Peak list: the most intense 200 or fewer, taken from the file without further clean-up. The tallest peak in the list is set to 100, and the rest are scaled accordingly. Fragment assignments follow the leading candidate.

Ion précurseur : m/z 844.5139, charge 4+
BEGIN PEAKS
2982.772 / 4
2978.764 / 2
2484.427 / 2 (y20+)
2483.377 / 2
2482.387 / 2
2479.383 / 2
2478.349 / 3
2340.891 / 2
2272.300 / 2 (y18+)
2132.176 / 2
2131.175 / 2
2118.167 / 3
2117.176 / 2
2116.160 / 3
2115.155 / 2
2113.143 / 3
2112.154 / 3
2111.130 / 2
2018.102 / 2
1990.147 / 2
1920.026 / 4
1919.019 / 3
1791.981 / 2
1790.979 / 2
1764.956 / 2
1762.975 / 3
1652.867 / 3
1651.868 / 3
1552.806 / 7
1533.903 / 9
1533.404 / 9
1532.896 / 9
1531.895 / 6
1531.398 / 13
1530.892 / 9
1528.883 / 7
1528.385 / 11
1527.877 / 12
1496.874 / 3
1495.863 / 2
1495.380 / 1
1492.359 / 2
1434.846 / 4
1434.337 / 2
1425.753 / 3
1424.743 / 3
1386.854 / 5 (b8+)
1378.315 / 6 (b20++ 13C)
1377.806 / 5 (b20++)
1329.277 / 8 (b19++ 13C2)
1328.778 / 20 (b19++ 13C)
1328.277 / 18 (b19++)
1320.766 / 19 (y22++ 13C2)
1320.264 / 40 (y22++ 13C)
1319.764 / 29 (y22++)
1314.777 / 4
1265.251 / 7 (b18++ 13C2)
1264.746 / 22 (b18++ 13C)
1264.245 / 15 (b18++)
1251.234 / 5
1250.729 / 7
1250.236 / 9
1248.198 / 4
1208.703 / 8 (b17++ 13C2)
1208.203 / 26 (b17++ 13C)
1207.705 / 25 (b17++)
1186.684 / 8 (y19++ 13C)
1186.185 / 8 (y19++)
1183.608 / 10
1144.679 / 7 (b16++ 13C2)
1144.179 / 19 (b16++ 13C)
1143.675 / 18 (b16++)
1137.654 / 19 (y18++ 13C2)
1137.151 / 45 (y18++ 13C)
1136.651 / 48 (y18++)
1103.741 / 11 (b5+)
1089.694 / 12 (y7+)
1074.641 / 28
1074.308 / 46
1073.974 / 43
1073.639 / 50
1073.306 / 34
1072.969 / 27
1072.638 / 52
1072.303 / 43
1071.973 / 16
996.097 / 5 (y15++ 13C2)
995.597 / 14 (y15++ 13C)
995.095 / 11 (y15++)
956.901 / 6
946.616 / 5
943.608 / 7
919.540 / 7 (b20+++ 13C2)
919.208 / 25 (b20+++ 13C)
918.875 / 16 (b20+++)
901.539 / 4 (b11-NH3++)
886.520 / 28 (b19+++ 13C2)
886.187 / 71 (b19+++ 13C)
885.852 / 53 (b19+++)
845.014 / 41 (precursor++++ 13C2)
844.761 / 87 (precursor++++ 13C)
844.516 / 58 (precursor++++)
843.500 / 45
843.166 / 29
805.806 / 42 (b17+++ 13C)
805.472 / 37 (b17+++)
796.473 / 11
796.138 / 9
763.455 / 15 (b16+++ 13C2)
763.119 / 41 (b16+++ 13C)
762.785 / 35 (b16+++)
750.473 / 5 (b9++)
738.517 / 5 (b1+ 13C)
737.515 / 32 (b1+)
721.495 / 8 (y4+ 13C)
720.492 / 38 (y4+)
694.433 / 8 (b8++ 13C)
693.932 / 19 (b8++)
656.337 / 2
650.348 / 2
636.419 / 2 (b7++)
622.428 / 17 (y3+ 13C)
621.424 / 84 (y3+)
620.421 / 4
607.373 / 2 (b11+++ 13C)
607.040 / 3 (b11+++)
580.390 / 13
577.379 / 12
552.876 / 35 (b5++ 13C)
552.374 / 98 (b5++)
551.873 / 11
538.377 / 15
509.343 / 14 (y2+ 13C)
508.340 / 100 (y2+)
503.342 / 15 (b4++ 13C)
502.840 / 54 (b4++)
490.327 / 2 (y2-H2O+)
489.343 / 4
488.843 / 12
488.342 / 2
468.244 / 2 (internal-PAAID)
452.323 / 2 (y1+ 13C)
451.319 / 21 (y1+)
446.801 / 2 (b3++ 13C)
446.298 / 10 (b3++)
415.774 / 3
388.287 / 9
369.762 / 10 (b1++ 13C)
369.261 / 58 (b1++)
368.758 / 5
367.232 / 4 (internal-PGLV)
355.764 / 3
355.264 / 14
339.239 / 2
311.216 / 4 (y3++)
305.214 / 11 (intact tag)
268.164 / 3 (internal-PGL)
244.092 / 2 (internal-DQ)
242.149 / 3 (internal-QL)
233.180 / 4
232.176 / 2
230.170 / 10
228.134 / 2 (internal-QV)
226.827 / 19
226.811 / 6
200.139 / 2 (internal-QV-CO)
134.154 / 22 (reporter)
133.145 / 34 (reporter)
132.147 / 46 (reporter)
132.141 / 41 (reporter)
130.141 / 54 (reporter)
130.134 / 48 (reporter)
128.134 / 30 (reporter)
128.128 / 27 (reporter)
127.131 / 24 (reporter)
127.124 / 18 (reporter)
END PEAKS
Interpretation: [TMTpro]-K[TMTpro]PGLVPADIYRPAAIDQLQVLGK[TMTpro] (prob. 99%)
Elemental formula: C137[13C]21H263N33[15N]6O40 | Mass error: -0.2 ppm | Source protein: Signal recognition particle protein (srp54, Q6ML93) | Taxon: Bdellovibrio bacteriovorus | Observed mass: 3374.026 Da | Order taken from the database: P2-G3, P6-A7, Y10-R11, P12-D16

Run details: Sample source (organism): Bdellovibrio bacteriovorus HD100. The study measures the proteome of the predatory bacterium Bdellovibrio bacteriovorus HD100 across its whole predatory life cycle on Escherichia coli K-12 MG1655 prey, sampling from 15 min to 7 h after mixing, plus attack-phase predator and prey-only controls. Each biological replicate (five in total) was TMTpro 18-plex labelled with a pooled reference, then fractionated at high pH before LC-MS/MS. The sample: strain: HD100 and K-12 MG1655; material: cell pellet; genotype: wild type; medium: Ca/HEPES buffer. The sample was digested using trypsin. Measured on Orbitrap Fusion Lumos.